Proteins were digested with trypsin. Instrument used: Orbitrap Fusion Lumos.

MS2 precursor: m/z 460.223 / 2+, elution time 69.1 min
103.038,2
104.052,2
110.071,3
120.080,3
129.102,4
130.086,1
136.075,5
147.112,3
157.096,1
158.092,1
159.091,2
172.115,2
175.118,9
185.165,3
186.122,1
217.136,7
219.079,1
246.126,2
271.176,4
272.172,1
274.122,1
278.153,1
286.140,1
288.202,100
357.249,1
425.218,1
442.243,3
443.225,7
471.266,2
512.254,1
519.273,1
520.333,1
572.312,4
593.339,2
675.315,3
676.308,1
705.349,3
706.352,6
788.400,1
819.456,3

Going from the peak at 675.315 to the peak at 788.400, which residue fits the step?
Subtraction gives 113.085, which matches the residue mass of leucine or isoleucine (L/I) (113.084).

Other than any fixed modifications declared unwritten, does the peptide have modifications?
No, none to report.

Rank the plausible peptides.
1) MLYSFMK (confidence 99%)

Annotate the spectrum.
104.052 is Imm-M, 120.080 is Imm-F, 129.102 is y1-H2O, 130.086 is y1-NH3, 136.075 is Imm-Y, 147.112 is y1, 217.136 is a2, 278.153 is y2, 425.218 is y3, 512.254 is y4, 675.315 is y5, 788.400 is y6

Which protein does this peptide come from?
Ceramide synthase 4 (CERS4, Q9HA82), residues 326 to 332.

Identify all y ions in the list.
y1, y2, y3, y4, y5 and y6.

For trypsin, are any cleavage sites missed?
No, none.